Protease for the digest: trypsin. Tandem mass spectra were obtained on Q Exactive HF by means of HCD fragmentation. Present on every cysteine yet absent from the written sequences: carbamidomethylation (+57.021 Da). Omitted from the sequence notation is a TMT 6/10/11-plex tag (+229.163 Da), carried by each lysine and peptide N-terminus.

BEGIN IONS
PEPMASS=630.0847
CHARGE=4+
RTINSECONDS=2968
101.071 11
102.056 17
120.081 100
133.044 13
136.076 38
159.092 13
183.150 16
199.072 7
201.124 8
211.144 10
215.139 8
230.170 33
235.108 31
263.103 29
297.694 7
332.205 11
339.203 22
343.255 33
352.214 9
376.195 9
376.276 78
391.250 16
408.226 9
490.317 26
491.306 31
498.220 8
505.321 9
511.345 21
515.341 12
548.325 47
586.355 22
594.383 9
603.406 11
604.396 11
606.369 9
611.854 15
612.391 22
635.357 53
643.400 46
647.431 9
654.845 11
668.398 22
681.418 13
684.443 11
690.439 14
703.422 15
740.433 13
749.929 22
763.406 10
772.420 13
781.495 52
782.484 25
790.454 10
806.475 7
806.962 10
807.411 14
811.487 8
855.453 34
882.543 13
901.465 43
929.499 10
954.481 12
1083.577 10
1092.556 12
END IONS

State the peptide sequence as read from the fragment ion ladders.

Precursor m/z = 630.0847, charge = 4+, neutral mass = 2516.310 Da.

y series, reading in from the C-terminus, initial value water plus a proton (19.018):
y1 376.276: +357.258 = K(+229.16)
y2 491.306: +115.030 = D
y3 548.325: +57.019 = G
y4 635.357: +87.032 = S
y6 929.499: +294.142 = perhaps F + F
y7 1092.556: +163.057 = Y
From: last y ion; to: whole peptide (MH+); difference: 1424.76 = a stretch that the mass alone does not identify

The b series is read from the N-terminus and starts from a proton (1.007):
b1 343.255: +342.248 = L/I with the terminal +229.16
b3 511.345: +168.090 = tentatively A + P, order unknown
b4 612.391: +101.046 = T
b5 772.420: +160.029 = C(+57.02)
b6 901.465: +129.045 = E

From b 901.465, y 1092.556 and the neutral mass: 524.30 = a stretch that the mass alone does not identify

What the steps support is L(168.090 Da)TCE(524.30 Da)Y(294.142 Da)SGDK; they leave the rest open. Each L may be isoleucine.

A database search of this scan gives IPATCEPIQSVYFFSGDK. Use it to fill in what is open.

PA accounts for the 168.090 gap (calc. 168.090).
PIQSV accounts for the 524.30 gap (calc. 524.296).
FF accounts for the 294.142 gap (calc. 294.137).
Total: 2516.303 Da calculated, 2516.310 Da from the precursor.

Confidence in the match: 0.99
Peaks accounted for:
120.081  imm. F
376.276  y1
635.357  y4
548.325  y3
901.465  b6
136.076  imm. Y
343.255  b1
230.170  cleaved tag
491.306  y2
612.391  b4
339.203  int PIQ
511.345  b3
102.056  imm. E
772.420  b5
133.044  imm. C(cam)
1092.556  y7
101.071  imm. Q
929.499  y6
594.383  b4-H2O
Probably mixed in: GLWPGVEDLSLNK/3 at m/z 629.37, with y2 490.317, b3 586.355, y3 603.406, y4 690.439, b5 740.433, b8 1083.577